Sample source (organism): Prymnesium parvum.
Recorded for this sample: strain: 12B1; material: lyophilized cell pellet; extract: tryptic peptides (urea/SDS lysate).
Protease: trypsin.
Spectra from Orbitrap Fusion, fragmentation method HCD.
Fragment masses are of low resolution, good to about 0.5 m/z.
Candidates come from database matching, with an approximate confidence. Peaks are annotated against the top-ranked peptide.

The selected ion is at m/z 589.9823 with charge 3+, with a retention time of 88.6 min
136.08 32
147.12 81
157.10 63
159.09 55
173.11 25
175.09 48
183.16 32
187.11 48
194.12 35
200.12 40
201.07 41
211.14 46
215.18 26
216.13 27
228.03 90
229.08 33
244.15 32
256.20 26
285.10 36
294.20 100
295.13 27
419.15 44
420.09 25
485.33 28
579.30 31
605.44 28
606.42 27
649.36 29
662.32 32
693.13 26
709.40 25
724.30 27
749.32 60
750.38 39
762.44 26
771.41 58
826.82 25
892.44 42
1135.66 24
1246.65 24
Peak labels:
147.12 y1
294.20 y2
649.36 y5
762.44 y6
579.30 y9++
693.13 y11++
771.41 y13++
228.03 b2
285.10 b3
749.32 b7
200.12 a2
First choice: VQGVLDHQELQNIFK (99%)
Theoretical neutral mass: 1766.9315 Da; Cleavages seen: 9 of 14; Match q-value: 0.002; Protein: Intraflagellar transport protein 172 homolog (AB1Y20_003923, A0AB34J579); Taxon: Prymnesium parvum